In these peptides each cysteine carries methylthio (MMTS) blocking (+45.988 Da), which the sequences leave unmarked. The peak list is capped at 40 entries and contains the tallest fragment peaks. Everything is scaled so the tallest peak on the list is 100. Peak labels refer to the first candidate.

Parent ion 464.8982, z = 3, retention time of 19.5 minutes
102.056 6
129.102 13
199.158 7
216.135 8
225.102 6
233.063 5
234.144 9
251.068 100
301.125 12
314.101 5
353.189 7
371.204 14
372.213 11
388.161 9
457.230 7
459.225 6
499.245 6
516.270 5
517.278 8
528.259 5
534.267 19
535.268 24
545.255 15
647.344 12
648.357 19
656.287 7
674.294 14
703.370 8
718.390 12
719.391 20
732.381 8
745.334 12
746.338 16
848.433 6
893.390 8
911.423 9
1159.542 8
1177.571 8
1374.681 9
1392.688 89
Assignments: none made
Plausible peptides: unidentified
Measured neutral mass: 1391.673 Da

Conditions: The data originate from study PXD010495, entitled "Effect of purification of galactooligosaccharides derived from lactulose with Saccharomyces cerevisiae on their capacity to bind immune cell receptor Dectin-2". The analysed material came from Saccharomyces cerevisiae. Protease for the digest: trypsin. Instrument = TripleTOF 5600.